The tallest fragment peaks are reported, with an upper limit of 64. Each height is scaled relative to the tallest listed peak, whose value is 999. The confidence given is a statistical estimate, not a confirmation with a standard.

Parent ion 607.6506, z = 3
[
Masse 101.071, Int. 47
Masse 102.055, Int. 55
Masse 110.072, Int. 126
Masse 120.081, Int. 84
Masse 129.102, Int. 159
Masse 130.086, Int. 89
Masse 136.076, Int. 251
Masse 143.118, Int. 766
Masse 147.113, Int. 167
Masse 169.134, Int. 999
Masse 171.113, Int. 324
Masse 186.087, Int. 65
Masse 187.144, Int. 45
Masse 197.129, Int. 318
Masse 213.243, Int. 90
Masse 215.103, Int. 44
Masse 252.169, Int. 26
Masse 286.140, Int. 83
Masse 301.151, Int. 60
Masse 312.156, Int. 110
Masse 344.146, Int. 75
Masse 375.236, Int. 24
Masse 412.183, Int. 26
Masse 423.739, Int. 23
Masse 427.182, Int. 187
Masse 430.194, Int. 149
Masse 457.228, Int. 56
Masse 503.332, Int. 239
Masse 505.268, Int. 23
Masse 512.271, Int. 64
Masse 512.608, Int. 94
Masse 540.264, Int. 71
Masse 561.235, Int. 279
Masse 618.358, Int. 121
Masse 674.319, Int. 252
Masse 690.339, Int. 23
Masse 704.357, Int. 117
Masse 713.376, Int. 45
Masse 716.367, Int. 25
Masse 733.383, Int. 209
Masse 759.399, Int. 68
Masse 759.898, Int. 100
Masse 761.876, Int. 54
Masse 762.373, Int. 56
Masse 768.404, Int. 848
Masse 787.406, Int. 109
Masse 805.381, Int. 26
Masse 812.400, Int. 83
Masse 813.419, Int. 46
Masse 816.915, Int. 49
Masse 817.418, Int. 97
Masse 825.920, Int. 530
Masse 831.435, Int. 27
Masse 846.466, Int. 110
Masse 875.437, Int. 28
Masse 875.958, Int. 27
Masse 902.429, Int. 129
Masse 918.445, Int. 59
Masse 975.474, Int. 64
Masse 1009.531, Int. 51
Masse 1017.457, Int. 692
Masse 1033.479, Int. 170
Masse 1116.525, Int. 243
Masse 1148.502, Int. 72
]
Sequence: AVDPMRAAYLDDLRSK - 99%
Modifications: none
Molecular formula: C78H129N23O25S
Theoretical neutral mass: 1819.9251 Da
Precursor mass error: +2.7 ppm
Cleavages seen: 8 of 15
Organism: Mus musculus
Precursor neutral mass: 1819.930 Da
Stretches of unproven order: A1-V2, P4-A8, L13-S15
Assignments: 147.113 is y1, 503.332 is y4, 252.169 is y4++, 618.358 is y5, 733.383 is y6, 846.466 is y7, 423.739 is y7++, 1009.531 is y8, 505.268 is y8++, 768.404 is y13++, 512.608 is y13+++, 825.920 is y14++, 171.113 is b2, 286.140 is b3, 812.400 is b8, 975.474 is b9, 129.102 is y1-H2O, 130.086 is y1-NH3, 716.367 is y6-NH3, 759.399 is y13-H2O++, 759.898 is y13-NH3++, 816.915 is y14-H2O++, 143.118 is a2, 215.103 is internal-VD, 312.156 is internal-VDP, 344.146 is internal-LDD, 457.228 is internal-LDDL, 690.339 is internal-PMRAAY, 136.076 is imm. Y, 817.418 is y14-H2O++ isotope

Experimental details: The specimen is from Mus musculus. Digestion of the proteins employed trypsin. The instrument was Q Exactive HF, and the fragmentation method was HCD.